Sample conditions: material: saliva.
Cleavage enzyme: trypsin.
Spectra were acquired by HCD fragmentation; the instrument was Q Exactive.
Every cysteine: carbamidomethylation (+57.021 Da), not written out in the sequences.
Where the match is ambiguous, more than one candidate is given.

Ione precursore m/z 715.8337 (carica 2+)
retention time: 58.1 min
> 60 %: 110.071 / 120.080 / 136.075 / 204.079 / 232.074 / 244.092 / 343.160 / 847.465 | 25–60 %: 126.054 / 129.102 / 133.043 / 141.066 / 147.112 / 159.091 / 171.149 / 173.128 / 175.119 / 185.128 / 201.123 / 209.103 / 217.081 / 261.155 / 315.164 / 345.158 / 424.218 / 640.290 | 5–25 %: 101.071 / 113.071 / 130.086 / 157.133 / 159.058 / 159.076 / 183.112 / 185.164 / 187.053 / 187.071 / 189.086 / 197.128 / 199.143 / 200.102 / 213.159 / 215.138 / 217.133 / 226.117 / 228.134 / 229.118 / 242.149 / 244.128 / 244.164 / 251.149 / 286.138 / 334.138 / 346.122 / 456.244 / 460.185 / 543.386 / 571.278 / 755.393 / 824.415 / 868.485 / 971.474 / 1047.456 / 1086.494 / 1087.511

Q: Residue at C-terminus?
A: Lysine, written K.

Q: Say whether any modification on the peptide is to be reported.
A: Nope.

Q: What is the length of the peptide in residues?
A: The peptide has 12 residues.

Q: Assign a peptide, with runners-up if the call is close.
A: CALDFAISEYNK [99%]

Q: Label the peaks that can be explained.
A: imm F 120.08 | y1-H2O+ 129.10 | y1-NH3+ 130.09 | a1+ 133.04 | imm Y 136.08 | y1+ 147.11 | a2+ 204.08 | b2+ 232.07 | y2-NH3+ 244.13 | y2+ 261.16 | int. DFA 334.14 | b3+ 345.16 | y3+ 424.22 | b4+ 460.19 | y5+ 640.29 | y7+ 824.42 | y8+ 971.47

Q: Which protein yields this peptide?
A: Cystatin-D (CST5, P28325), residues 46 to 57.

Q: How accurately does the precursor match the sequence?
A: The error is -1.3 ppm, given a calculated m/z of 715.8347.

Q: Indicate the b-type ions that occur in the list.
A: b2, b3 and b4.

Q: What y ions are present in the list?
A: y1, y2, y3, y5, y7 and y8.